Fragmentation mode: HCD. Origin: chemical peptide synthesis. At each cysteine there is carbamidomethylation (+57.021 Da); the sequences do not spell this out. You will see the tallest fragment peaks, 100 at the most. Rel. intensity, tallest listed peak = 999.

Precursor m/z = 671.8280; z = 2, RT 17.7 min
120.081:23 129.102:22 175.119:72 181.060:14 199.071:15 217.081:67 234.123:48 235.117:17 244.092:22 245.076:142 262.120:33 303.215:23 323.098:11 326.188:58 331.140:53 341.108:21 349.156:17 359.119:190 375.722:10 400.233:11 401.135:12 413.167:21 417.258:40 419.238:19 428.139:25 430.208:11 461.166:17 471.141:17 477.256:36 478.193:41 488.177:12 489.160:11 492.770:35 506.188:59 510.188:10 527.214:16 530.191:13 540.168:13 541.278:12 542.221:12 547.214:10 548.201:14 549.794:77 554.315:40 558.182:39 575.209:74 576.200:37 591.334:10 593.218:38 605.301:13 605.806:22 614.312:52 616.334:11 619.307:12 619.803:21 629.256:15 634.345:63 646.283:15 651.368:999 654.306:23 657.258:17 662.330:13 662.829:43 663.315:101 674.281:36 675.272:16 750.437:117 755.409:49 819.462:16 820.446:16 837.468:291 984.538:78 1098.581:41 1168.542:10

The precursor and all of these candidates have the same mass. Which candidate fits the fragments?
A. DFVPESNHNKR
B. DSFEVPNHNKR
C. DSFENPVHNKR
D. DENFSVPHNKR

Option D, DENFSVPHNKR. Matching the b and y ions to the spectrum gives 6 for A, 6 for B, 9 for C and 20 for D.

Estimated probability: 0.99
Marked peaks: 175.119 (y1), 303.215 (y2), 417.258 (y3), 554.315 (y4), 651.368 (y5), 326.188 (y5^2), 750.437 (y6), 375.722 (y6^2), 837.468 (y7), 419.238 (y7^2), 984.538 (y8), 492.770 (y8^2), 1098.581 (y9), 549.794 (y9^2), 614.312 (y10^2), 245.076 (b2), 359.119 (b3), 506.188 (b4), 593.218 (b5), 1168.542 (b10), 400.233 (y3-NH3), 634.345 (y5-NH3), 819.462 (y7-H2O), 820.446 (y7-NH3), 541.278 (y9-NH3^2), 605.806 (y10-NH3^2), 341.108 (b3-H2O), 488.177 (b4-H2O), 489.160 (b4-NH3), 575.209 (b5-H2O), 674.281 (b6-H2O), 217.081 (a2), 478.193 (a4), 662.829 (prec-H2O^2), 663.315 (prec-NH3^2), 234.123 (int NF-CO), 235.117 (int PH), 244.092 (int EN), 262.120 (int NF), 477.256 (int PHNK), 120.081 (immonium F)